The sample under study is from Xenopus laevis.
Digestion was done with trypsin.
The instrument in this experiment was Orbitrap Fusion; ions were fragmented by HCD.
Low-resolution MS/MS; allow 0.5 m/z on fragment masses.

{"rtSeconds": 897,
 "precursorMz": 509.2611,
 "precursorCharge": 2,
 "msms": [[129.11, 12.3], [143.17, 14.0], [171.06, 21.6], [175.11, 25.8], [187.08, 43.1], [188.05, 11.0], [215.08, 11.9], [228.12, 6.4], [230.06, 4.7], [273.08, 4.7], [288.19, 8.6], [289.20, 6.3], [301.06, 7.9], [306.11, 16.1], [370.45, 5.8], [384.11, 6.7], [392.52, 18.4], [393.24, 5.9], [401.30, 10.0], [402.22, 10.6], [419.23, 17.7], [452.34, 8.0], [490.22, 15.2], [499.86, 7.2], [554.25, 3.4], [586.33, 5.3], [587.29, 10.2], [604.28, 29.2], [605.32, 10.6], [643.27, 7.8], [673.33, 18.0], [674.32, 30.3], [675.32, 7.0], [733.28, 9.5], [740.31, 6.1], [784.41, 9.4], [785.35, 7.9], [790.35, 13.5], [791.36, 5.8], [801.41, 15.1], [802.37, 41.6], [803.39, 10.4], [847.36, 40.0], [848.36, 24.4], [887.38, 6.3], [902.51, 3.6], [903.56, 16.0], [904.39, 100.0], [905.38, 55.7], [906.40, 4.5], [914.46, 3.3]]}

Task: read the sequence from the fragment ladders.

Neutral mass 1016.508 Da (precursor m/z 509.2611, 2+).

y ions: C-terminus first, starting mass water plus a proton (19.018):
y1 175.11: +156.09 = R
y2 306.11: +131.00 = M
y3 419.23: +113.12 = L/I
y4 490.22: +70.99 = A
y5 604.28: +114.06 = N
y6 733.28: +129.00 = E
y7 790.35: +57.07 = G
y8 847.36: +57.01 = G
y9 904.39: +57.03 = G
Beyond the last y ion, up to the whole peptide (MH+): 113.12 = L/I

b series, N-terminal residue first, counted from a proton (1.007):
b2 171.06: +170.05 = tentatively A + V, or G + L/I, order unknown
b3 228.12: +57.06 = G

LGGGENAIMR, calculated mass 1016.507 Da, is the peptide that was matched. The mass differences alone cannot distinguish L from I.

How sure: almost certain
Matched peaks:
175.11 → y1
306.11 → y2
419.23 → y3
490.22 → y4
604.28 → y5
733.28 → y6
790.35 → y7
847.36 → y8
904.39 → y9
171.06 → b2
228.12 → b3
288.19 → y2-H2O
402.22 → y3-NH3
586.33 → y5-H2O
587.29 → y5-NH3
887.38 → y9-NH3
143.17 → a2
605.32 → y5 isotope
791.36 → y7 isotope
848.36 → y8 isotope
905.38 → y9 isotope